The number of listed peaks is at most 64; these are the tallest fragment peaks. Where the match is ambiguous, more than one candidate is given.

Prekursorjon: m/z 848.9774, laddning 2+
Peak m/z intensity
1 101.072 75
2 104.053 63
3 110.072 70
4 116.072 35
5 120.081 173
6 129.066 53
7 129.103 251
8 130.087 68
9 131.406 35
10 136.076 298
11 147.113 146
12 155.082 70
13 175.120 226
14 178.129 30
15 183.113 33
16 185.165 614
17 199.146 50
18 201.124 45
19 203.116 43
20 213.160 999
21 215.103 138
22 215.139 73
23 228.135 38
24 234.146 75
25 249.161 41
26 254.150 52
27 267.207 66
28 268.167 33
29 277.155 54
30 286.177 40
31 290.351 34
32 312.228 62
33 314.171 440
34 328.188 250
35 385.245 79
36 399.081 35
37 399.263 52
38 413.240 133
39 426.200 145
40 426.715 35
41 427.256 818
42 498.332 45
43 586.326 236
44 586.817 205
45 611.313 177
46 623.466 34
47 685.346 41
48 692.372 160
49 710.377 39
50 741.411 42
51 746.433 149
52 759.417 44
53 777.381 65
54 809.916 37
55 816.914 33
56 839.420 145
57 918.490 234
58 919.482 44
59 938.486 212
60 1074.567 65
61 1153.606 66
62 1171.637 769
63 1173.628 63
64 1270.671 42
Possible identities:
  IVVDVPGVGDGKVEVSK | 0.99
Modified residues: none
Calculated mass: 1695.9407 Da
Error: -0.3 ppm
Matched intensity: 65%
Bonds covered: 9 of 16
Protein: glycine--tRNA ligase (NCU00405, Q7RYQ5)
Organism: Neurospora crassa
Annotation:
mz,ion
129.103,y1-H2O
130.087,y1-NH3
147.113,y1
155.082,internal PG
185.165,a2
199.146,internal VV
213.160,b2
215.103,internal VD
234.146,y2
254.150,internal VPG
312.228,b3
314.171,internal VVD
328.188,internal VEV
399.263,a4
413.240,internal VVDV
426.200,internal PGVGD
427.256,b4
586.326,y12++
746.433,y7
918.490,y9
1074.567,y11
1153.606,y12-H2O
1171.637,y12

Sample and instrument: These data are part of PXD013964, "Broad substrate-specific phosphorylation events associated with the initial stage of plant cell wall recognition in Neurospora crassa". Biological source: Neurospora crassa. Recorded for this sample: strain: FGSC 2489; genotype: wild type; medium: Vogel's salts, pre-grown on 2% sucrose; treatment: cellobiose; dose: 0.5%; time: 2 minute. The peptides come from proteins digested with trypsin. Acquisition was done on Q Exactive.